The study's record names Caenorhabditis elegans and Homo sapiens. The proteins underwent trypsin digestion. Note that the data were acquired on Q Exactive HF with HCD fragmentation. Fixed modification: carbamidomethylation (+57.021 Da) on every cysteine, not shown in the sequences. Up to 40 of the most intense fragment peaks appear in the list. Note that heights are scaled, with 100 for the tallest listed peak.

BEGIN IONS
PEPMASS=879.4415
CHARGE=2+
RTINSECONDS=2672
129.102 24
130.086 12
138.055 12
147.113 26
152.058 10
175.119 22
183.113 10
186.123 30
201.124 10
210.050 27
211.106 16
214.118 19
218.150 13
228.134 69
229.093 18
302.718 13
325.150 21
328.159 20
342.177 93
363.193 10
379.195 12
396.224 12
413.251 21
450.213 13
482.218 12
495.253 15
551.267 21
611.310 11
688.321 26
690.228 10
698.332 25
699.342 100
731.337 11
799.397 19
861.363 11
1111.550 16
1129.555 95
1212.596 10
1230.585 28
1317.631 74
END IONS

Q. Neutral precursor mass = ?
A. Take the m/z, subtract 1.00728, multiply what remains by 2, and you get 1756.868 Da.

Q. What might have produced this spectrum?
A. LNNVSTPSGSLHTSESK - almost certain

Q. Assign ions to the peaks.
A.
129.10 → y1-18
130.09 → y1-17
147.11 → y1
183.11 → SL-18 internal
186.12 → NV-28 internal
201.12 → SL internal
211.11 → b2-17
214.12 → NV internal
228.13 → b2
229.09 → NN internal
325.15 → b3-17
328.16 → NNV internal
342.18 → b3
363.19 → y3
450.21 → y4
551.27 → y5
611.31 → b6-18
688.32 → y6
1111.55 → y11-18
1129.56 → y11
1212.60 → y12-18
1230.59 → y12
1317.63 → y13

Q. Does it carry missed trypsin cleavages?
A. No, none.

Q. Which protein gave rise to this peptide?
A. Casein kinase I gamma (csnk-1, Q8WQ99, Caenorhabditis elegans), residues 315 to 331.